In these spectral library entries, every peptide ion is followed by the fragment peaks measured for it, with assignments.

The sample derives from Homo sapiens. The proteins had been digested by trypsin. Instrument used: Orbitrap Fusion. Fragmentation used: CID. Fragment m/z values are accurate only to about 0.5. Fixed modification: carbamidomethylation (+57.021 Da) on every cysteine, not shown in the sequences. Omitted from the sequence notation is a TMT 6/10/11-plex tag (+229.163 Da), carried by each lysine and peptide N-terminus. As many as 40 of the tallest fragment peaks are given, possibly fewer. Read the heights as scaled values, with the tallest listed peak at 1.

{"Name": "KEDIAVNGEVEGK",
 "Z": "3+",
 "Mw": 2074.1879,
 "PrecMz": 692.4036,
 "peak_list": [[416.4,0.95,"b3^2+"],[433.3,0.32,"y2"],[473.1,0.22],[508.6,0.52],[558.1,0.61,"b6^2+"],[562.3,0.48,"y3"],[563.4,0.14,"y3 iso1"],[615.1,0.53,"b7^2+"],[637.8,0.21],[640.1,0.27],[643.6,0.40,"b8^2+"],[645.5,0.13],[649.2,0.14],[657.5,0.76],[661.0,1.00],[662.6,0.50],[666.1,0.31],[668.3,0.16],[671.5,0.42],[674.7,0.24],[678.5,0.25],[681.0,0.46],[683.8,0.32],[699.9,0.13],[708.2,0.84,"b9^2+"],[714.2,0.19],[727.2,0.29],[744.0,0.13],[757.7,0.61,"b10^2+"],[808.9,0.17],[821.7,0.20],[822.7,0.38],[847.2,0.16,"y6"],[850.8,0.15,"b12^2+"],[923.6,0.14],[950.7,0.14],[956.6,0.14],[959.3,0.38],[960.3,0.55],[961.3,0.51]]}
Match probability: 99%

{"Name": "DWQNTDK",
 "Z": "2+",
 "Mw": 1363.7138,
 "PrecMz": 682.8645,
 "peak_list": [[230.2,0.07],[345.2,0.15,"b1"],[376.3,0.35,"y1"],[377.3,0.04,"y1 iso1"],[491.3,0.04,"y2"],[503.3,0.03,"a2"],[531.2,0.06,"b2"],[592.3,0.04,"y3"],[628.3,0.03],[629.6,0.05],[634.4,0.09],[642.3,0.04,"b3-NH3"],[650.0,0.05],[651.3,1.00],[659.4,0.10,"b3"],[660.6,0.07],[661.5,0.17],[674.3,0.27],[706.3,0.08,"y4"],[707.5,0.02],[773.3,0.05,"b4"],[774.2,0.03,"b4 iso1"],[817.2,0.04],[834.3,0.05],[835.4,0.02],[836.2,0.03],[874.4,0.03,"b5"],[945.0,0.05],[946.3,0.03],[988.6,0.03],[989.5,0.45,"b6"],[1007.3,0.05],[1020.6,0.18,"y6"],[1135.3,0.06],[1206.3,0.03],[1207.3,0.16],[1208.3,0.08],[1209.3,0.10],[1210.3,0.10],[1211.4,0.03]]}
Match probability: 99%

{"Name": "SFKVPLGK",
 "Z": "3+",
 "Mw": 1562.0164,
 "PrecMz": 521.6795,
 "peak_list": [[230.2,0.09],[288.2,0.08],[376.3,0.42,"y1"],[411.3,0.28,"b3^2+"],[433.3,0.14,"y2"],[446.7,0.26],[447.3,0.14],[457.2,0.10],[460.9,0.85,"b4^2+"],[464.2,0.06,"b2"],[465.2,0.41],[479.4,0.07],[483.3,0.06],[486.0,0.18],[489.3,0.42],[494.5,0.07],[499.5,0.09],[500.5,0.17,"b5-H2O^2+"],[503.7,0.11],[504.6,0.07],[505.6,1.00],[507.5,0.33],[510.1,0.06],[511.1,0.06],[512.8,0.44],[515.5,0.14],[536.3,0.22],[550.6,0.07,"y6^2+"],[554.2,0.14],[560.4,0.06],[565.8,0.09,"b6^2+"],[586.5,0.10],[603.0,0.06],[643.3,0.52,"y4"],[644.4,0.10,"y4 iso1"],[667.5,0.55],[703.1,0.61],[704.3,0.93],[754.2,0.10],[929.3,0.08]]}
Match probability: 98%

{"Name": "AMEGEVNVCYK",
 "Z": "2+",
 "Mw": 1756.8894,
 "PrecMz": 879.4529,
 "peak_list": [[376.3,0.35,"y1"],[432.2,0.32,"b2"],[533.3,0.22,"a3"],[539.3,0.42,"y2"],[561.3,0.74,"b3"],[647.3,0.24],[699.2,0.87,"y3"],[740.3,0.32],[747.3,0.93,"b5"],[760.4,0.29],[798.3,0.37,"y4"],[836.4,0.30],[841.2,0.22],[842.6,0.47],[846.3,0.64,"b6"],[847.5,0.24],[856.4,0.39],[857.9,0.24],[861.4,0.78],[862.5,0.58],[865.0,0.20],[870.9,0.86],[912.3,0.75,"y5"],[960.1,0.59,"b7"],[961.3,0.20,"b7 iso1"],[1001.3,0.29],[1011.4,0.83,"y6"],[1059.2,0.54],[1197.3,1.00,"y8"],[1198.3,0.20,"y8 iso1"],[1219.4,0.29,"b9"],[1326.6,0.40,"y9"],[1382.5,0.22,"b10"],[1457.7,0.50,"y10"],[1528.8,0.29],[1599.8,0.22],[1600.8,0.58],[1601.7,0.31],[1602.8,0.61],[1603.8,0.64]]}
Match probability: 99%

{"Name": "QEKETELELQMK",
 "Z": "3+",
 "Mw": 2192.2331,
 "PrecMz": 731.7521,
 "peak_list": [[376.3,0.07,"y1"],[447.3,0.02],[487.3,0.05],[507.4,0.07,"y2"],[537.9,0.02,"b5^2+"],[570.6,0.07],[588.4,0.03],[602.5,0.13,"b6^2+"],[618.3,0.02],[635.3,0.05,"y3"],[644.8,0.04],[659.0,0.10,"b7^2+"],[696.2,1.00],[699.1,0.05],[700.0,0.03],[703.3,0.02],[705.8,0.05],[709.3,0.05],[710.4,0.04],[711.2,0.02],[712.3,0.05],[713.9,0.06],[717.2,0.03],[723.4,0.16,"b8^2+"],[745.7,0.03],[748.4,0.05],[780.0,0.10,"b9^2+"],[788.4,0.02],[844.0,0.11,"b10^2+"],[853.7,0.02],[877.2,0.03],[909.5,0.05],[918.3,0.03],[982.4,0.02],[990.3,0.03],[1009.4,0.03],[1011.0,0.04],[1018.0,0.09],[1019.0,0.12],[1020.0,0.08]]}
Match probability: 99%